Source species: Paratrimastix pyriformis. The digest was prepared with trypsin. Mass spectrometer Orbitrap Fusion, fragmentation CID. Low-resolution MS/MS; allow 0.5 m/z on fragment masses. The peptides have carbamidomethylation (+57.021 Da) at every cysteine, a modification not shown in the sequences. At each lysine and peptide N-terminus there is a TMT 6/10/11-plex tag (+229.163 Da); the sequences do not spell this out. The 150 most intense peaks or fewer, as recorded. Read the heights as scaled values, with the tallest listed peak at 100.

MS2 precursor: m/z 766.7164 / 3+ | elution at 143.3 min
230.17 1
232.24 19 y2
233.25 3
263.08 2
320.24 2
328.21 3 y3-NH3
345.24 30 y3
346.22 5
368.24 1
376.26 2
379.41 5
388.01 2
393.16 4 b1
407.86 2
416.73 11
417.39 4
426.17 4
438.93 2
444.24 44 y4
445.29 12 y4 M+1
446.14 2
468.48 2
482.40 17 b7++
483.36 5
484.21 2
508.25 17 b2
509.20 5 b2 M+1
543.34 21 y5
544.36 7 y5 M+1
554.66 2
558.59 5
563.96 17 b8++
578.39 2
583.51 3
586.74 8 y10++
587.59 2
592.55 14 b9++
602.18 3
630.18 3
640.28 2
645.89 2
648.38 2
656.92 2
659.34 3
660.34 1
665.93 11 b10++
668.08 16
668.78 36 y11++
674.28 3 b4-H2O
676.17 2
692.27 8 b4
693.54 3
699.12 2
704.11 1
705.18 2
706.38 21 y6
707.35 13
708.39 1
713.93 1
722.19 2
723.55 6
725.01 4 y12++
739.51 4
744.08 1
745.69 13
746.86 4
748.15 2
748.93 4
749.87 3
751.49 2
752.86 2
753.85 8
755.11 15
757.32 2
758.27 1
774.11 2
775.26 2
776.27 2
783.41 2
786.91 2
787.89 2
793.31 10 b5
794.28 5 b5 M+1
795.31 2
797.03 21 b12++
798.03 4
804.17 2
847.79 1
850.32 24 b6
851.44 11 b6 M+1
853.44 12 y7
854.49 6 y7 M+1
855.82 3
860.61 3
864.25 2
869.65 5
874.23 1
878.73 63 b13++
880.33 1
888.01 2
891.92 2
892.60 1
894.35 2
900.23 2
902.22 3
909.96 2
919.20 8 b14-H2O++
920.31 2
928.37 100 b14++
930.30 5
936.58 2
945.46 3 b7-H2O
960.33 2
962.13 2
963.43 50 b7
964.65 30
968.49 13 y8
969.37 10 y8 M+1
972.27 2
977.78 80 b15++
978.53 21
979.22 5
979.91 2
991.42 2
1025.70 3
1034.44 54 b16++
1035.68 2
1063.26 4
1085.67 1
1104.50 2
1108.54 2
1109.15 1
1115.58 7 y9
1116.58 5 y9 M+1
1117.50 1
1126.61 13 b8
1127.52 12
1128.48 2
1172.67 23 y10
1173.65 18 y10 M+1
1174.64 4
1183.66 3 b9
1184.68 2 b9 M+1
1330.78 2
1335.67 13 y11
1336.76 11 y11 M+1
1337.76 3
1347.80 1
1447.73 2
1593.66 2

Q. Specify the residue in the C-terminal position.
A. The residue is arginine (R).

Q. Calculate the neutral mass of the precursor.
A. 2297.127 Da, i.e. (m/z − 1.00728) × 3.

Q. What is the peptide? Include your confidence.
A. YDPSTGIYGM(ox)DFYVVLGR (0.99)

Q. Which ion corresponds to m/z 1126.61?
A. mz=1126.61; ion=b8; description=the first 8 residues (YDPSTGIY), charge 1+